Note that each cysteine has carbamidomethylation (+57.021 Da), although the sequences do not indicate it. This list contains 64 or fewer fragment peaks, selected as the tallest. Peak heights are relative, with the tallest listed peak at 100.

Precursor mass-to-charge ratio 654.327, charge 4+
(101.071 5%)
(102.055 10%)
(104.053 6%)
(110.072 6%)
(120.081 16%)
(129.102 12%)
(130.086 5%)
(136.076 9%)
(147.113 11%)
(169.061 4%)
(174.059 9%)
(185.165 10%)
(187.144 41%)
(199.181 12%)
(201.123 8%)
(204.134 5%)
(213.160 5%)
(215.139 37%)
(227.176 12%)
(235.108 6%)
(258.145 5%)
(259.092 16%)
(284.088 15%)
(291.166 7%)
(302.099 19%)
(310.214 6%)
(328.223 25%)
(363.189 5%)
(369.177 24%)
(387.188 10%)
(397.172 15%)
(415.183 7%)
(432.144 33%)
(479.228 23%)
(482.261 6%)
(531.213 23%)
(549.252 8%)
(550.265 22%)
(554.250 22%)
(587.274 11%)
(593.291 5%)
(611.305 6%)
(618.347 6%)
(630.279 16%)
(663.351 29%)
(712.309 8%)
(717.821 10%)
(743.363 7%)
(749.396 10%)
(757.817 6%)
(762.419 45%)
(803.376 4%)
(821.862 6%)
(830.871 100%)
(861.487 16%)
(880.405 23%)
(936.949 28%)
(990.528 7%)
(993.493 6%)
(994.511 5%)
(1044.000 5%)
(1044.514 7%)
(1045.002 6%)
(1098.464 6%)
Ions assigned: {"147.113": "y1 +K", "363.189": "y3 +SE", "549.252": "y5 +GE", "712.309": "y6 +Y", "717.821": "y12²⁺", "830.871": "y14²⁺ +PE", "554.250": "y14³⁺", "880.405": "y15²⁺ +V", "587.274": "y15³⁺", "936.949": "y16²⁺ +L", "993.493": "y17²⁺ +L", "302.099": "b3 +EGD", "415.183": "b4 +L", "129.102": "y1-H2O", "130.086": "y1-NH3", "258.145": "y2-H2O", "821.862": "y14-H2O²⁺", "169.061": "b2-H2O", "284.088": "b3-H2O", "397.172": "b4-H2O", "611.305": "b6-H2O", "102.055": "a1", "387.188": "a4", "310.214": "internal-LVP", "328.223": "internal-LIT", "110.072": "imm. H", "136.076": "imm. Y"}
Proposed peptide: EGDLITLLVPEARDGWHYGESEK (confident)
Modifications: none
Matched intensity: 44%
Bond coverage: 11 of 22
Neutral mass: 2613.279 Da

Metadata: This one is from Homo sapiens. Sample details: method: Q Exactive, LC-MS/MS. The proteins were cleaved with trypsin. Fragmentation = HCD.